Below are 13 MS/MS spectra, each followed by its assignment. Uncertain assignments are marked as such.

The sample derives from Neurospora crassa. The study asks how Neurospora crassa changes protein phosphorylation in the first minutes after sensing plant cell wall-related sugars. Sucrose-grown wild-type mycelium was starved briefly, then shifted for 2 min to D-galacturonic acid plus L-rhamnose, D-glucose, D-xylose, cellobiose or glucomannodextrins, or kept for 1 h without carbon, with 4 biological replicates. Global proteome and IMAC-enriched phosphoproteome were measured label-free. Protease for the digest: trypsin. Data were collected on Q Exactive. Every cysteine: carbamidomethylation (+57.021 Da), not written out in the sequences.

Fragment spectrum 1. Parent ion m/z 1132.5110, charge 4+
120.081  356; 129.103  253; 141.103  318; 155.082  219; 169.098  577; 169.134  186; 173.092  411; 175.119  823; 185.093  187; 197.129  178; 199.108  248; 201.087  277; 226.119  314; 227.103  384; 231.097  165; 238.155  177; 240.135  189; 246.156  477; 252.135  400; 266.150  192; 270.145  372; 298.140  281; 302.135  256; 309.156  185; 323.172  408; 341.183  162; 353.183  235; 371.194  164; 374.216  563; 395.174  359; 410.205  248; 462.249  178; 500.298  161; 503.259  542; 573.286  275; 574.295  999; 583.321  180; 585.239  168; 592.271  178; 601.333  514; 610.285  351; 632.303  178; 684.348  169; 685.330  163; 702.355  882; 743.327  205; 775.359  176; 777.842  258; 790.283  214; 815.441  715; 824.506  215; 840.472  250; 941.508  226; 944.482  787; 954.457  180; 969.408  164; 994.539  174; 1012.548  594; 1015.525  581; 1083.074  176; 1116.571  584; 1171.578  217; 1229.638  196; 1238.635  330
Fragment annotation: none
Call: unassigned
Observed mass: 4526.015 Da

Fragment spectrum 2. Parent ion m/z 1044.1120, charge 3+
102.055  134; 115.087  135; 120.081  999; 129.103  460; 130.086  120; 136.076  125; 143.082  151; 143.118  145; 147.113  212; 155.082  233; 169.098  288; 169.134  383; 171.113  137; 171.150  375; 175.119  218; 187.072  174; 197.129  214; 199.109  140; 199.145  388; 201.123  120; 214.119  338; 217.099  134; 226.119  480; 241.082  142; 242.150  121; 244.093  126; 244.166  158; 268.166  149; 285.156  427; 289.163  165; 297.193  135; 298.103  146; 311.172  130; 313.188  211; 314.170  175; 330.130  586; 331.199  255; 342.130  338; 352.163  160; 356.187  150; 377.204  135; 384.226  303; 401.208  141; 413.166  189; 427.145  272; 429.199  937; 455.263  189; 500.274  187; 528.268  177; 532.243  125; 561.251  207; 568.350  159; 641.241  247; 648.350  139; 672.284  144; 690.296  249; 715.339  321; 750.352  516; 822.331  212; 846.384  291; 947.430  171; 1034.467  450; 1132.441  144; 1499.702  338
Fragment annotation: none
Call: no reliable match
Observed mass: 3129.314 Da

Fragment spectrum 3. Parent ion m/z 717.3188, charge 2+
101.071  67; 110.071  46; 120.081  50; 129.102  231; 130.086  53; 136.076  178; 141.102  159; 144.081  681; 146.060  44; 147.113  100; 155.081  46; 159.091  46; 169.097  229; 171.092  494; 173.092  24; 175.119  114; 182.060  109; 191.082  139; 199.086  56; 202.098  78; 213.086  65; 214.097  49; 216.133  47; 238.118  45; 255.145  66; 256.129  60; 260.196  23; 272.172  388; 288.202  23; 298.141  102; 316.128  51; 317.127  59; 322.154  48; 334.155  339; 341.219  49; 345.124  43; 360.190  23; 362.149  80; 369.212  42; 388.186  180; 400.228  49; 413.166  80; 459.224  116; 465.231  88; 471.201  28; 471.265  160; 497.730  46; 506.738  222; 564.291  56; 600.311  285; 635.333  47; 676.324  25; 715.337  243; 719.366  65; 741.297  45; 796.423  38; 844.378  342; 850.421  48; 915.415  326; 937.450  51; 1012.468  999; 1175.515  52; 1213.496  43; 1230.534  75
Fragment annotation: none
Call: unknown
Observed mass: 1432.623 Da

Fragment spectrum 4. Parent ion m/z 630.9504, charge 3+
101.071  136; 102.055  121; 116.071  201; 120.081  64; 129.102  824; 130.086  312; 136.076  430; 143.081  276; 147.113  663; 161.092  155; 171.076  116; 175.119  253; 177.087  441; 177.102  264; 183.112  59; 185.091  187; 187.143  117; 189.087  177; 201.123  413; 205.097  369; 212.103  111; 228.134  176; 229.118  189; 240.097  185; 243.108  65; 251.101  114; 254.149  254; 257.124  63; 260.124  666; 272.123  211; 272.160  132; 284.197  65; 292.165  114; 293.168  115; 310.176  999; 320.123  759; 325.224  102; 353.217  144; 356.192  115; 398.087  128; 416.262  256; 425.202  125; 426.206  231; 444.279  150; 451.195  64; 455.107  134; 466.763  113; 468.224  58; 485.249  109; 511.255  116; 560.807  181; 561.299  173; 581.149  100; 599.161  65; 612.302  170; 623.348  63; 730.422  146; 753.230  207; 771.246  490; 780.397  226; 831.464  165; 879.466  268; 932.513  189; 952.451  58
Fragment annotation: none
Call: no confident match
Observed mass: 1889.829 Da

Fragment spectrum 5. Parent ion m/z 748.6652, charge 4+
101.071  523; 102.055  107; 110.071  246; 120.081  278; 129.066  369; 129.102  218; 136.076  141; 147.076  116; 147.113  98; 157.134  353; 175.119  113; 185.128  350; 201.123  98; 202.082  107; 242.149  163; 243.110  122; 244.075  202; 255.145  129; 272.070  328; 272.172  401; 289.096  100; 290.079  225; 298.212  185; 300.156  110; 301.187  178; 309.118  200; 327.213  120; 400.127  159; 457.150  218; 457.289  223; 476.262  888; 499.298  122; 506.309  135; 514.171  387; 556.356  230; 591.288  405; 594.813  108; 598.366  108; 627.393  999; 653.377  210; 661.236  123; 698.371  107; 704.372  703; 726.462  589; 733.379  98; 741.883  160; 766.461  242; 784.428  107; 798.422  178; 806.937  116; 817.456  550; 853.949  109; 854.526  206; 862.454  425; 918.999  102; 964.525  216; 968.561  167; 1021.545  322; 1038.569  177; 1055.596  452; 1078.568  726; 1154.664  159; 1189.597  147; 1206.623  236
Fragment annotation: none
Call: unknown
Observed mass: 2990.632 Da

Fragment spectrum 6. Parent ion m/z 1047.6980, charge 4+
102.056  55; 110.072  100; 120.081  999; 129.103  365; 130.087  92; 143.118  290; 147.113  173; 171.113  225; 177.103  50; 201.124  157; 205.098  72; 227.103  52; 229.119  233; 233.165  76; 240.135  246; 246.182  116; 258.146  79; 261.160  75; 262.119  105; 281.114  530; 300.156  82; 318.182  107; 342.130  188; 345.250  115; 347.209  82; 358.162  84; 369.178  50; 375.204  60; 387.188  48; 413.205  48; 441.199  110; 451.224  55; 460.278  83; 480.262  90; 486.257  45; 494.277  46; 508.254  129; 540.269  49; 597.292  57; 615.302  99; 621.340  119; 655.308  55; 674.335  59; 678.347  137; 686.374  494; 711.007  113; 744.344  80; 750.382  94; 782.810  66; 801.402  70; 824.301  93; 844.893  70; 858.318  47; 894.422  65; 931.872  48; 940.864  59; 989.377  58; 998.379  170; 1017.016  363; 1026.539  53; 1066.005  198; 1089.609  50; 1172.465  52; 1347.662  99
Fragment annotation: none
Call: unknown
Observed mass: 4186.763 Da

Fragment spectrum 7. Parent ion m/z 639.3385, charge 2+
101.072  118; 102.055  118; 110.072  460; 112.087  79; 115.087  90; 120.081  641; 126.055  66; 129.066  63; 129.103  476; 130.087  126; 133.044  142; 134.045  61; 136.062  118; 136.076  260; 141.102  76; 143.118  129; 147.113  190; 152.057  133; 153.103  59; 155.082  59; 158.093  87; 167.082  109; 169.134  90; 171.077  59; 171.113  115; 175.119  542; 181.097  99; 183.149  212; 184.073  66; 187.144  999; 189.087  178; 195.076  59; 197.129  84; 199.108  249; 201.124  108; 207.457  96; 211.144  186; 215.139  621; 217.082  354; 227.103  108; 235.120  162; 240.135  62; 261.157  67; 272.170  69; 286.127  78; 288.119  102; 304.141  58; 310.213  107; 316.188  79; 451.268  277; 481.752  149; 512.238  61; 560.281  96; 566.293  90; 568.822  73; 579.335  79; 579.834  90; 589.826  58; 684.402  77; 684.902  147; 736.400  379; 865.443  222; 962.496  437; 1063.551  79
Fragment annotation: none
Call: no peptide assigned
Observed mass: 1276.662 Da

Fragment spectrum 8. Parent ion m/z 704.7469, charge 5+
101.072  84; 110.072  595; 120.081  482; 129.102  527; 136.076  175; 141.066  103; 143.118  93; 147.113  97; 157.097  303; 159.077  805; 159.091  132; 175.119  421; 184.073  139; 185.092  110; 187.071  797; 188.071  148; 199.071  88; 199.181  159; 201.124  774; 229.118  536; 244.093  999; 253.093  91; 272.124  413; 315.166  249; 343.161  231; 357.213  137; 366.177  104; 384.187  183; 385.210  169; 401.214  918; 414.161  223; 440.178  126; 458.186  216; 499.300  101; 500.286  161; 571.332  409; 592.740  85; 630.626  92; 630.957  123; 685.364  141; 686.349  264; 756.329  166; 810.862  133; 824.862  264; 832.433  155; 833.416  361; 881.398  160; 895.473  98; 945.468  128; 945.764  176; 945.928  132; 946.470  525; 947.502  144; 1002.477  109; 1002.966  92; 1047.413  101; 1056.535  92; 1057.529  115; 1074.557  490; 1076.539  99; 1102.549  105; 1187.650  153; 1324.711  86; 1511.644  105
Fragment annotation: none
Call: not identified
Observed mass: 3518.698 Da

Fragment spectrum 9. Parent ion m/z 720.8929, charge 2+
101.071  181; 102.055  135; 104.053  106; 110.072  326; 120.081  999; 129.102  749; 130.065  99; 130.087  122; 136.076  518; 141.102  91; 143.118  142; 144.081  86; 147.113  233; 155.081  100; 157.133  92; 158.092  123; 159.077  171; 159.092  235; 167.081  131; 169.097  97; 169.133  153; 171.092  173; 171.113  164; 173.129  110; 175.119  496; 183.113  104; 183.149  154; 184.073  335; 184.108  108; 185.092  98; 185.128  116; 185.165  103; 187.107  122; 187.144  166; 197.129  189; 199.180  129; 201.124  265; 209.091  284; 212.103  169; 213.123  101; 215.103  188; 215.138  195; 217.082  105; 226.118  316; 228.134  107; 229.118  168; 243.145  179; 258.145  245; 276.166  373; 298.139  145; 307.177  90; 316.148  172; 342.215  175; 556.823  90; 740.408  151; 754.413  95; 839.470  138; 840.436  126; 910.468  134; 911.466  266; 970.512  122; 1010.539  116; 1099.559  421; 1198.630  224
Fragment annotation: none
Call: none found
Observed mass: 1439.771 Da

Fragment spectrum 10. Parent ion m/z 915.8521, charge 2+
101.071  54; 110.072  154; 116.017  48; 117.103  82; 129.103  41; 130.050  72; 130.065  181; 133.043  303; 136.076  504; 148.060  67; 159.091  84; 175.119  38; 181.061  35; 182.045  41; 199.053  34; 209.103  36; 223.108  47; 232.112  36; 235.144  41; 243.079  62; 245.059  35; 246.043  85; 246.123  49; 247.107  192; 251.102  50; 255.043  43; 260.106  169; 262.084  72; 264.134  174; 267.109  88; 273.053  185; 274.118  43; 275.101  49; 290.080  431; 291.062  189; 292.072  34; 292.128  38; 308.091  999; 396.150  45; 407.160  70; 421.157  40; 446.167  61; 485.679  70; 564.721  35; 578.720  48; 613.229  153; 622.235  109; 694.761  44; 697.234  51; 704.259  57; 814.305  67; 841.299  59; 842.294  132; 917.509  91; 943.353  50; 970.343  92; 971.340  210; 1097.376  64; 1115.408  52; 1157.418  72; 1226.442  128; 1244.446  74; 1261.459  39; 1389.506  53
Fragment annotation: y(1) = 148.060, y(2) = 308.091, y(3) = 407.160, b(2) = 292.128, b(10) = 1261.459, y(1)-H2O = 130.050, y(2)-H2O = 290.080, b(2)-H2O = 274.118, b(2)-NH3 = 275.101, b(4)-H2O = 446.167, b(6)-H2O = 704.259, b(7)-H2O = 841.299, b(7)-NH3 = 842.294, b(7)-H2O++ = 421.157, b(8)-H2O = 970.343, b(8)-NH3 = 971.340, b(8)-H2O++ = 485.679, b(9)-NH3 = 1157.418, b(9)-H2O++ = 578.720, b(10)-NH3 = 1244.446, b(10)-H2O++ = 622.235, a(1) = 101.071, a(2) = 264.134, int(SY-CO) = 223.108, int(VC-CO) = 232.112, int(SY) = 251.102, int(VC) = 260.106, int(EH) = 267.109, int(EEH) = 396.150, immonium H = 110.072, immonium C(cam) = 133.043, immonium Y = 136.076, immonium W = 159.091
Call: QYGDEEHEWSYVCE
Probability: 85%
Modified residues: only the fixed ones
Bonds covered: 5 of 13
Protein: Branched-chain-amino-acid aminotransferase (ilv-6, Q7S699)
Observed mass: 1829.690 Da
Order taken from the database: Q1-Y2, G3-S10

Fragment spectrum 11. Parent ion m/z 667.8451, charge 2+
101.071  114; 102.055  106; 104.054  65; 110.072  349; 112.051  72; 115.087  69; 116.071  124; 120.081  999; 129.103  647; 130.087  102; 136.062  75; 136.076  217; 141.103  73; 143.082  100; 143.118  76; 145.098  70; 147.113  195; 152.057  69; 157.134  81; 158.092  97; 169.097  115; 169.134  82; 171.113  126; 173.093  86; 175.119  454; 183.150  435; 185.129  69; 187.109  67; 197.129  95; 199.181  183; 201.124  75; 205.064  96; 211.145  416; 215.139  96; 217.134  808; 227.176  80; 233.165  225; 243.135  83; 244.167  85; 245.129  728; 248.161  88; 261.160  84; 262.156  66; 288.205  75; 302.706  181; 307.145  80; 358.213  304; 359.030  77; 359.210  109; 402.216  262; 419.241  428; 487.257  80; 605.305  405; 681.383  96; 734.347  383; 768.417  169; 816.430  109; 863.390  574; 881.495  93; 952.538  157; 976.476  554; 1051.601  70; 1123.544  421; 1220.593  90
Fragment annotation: none
Call: no confident match
Observed mass: 1333.676 Da

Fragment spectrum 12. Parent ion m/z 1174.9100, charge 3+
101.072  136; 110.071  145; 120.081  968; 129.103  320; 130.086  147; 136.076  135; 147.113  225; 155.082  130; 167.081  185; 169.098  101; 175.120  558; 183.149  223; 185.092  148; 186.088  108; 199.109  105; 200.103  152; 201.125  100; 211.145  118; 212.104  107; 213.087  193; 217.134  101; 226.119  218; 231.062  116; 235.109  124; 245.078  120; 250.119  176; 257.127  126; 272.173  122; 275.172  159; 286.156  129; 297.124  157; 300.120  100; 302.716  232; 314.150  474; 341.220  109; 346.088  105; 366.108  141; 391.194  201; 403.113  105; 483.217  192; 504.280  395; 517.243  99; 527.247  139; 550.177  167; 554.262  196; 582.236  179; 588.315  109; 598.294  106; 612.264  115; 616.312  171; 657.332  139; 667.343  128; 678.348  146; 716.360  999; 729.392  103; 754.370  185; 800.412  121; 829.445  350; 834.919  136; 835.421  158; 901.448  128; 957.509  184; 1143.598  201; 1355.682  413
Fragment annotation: none
Call: not identified
Observed mass: 3521.708 Da

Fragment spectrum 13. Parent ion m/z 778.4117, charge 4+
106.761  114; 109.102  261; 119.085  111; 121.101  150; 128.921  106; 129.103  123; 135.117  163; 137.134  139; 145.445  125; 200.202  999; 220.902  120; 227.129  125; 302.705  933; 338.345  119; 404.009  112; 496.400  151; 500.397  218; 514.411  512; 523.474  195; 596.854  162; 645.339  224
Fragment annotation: none
Call: no reliable match
Observed mass: 3109.618 Da